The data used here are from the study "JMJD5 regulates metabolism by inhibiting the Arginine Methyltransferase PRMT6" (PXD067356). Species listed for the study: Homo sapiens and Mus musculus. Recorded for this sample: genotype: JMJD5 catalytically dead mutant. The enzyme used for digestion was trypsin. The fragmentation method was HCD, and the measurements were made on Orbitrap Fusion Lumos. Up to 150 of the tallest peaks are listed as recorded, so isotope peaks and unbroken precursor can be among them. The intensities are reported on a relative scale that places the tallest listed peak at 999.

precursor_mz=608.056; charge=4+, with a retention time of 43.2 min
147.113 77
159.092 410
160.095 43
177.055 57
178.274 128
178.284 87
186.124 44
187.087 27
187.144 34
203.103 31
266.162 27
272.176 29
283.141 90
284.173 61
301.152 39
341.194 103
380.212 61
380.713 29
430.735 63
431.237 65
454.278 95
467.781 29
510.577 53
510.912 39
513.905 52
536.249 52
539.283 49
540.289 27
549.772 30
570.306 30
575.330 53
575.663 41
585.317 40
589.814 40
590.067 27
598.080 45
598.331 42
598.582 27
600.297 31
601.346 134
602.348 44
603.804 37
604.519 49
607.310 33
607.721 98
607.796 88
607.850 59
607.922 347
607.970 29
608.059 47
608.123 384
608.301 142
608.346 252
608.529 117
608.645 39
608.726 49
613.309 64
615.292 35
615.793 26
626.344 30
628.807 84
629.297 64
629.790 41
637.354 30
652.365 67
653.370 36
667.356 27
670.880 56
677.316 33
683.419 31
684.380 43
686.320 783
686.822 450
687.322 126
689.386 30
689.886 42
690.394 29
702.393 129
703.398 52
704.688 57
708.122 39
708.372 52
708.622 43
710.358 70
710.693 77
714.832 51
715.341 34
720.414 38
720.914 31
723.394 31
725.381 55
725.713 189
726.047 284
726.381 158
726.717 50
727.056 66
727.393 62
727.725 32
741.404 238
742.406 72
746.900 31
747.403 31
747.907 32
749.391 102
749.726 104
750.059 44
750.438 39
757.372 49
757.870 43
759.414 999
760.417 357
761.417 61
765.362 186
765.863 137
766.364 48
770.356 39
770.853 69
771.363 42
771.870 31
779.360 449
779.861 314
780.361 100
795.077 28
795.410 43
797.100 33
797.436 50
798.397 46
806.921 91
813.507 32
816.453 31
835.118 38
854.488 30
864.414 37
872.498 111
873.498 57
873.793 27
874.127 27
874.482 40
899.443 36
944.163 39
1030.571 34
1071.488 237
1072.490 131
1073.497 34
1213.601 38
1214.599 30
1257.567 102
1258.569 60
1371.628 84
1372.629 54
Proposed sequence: DGKPMLRQGDTGDWIGTFLGHK, 0.99
Modifications: none
Formula: C107H165N31O32S
Explained intensity: 49%
Bond coverage: 13 of 21
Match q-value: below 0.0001
Observed mass: 2428.195 Da
Stretches of unproven order: D1-K3, P4-D10
Explained peaks: 147.11 = y1 | 159.09 = imm(W) | 160.10 = imm(W) 13C | 186.12 = internal GK | 266.16 = y2-H2O | 283.14 = b3-H2O | 284.17 = y2 | 301.15 = b3 | 341.19 = y3 | 380.21 = y7(2+) | 380.71 = y7(2+) 13C | 454.28 = y4 | 549.77 = b10(2+) | 600.30 = b11(2+) | 601.35 = y5 | 602.35 = y5 13C | 603.80 = p-NH3(4+) | 608.06 = p(4+) | 626.34 = internal PMLRQ | 628.81 = b12(2+) | 677.32 = b13-H2O(2+) | 684.38 = y6-H2O | 686.32 = b13(2+) | 686.82 = b13(2+) 13C | 687.32 = b13(2+) 13C2 | 702.39 = y6 | 703.40 = y6 13C | 710.36 = y19(3+) | 710.69 = y19(3+) 13C | 741.40 = y7-H2O | 742.41 = y7-H2O 13C | 759.41 = y7 | 760.42 = y7 13C | 761.42 = y7 13C2 | 770.36 = b14-H2O(2+) | 770.85 = b14-NH3(2+) | 779.36 = b14(2+) | 779.86 = b14(2+) 13C | 780.36 = b14(2+) 13C2 | 854.49 = y8-H2O | 864.41 = b16(2+) | 872.50 = y8 | 873.50 = y8 13C | 1213.60 = y11-NH3 | 1214.60 = y11-NH3 13C | 1371.63 = b13 | 1372.63 = b13 13C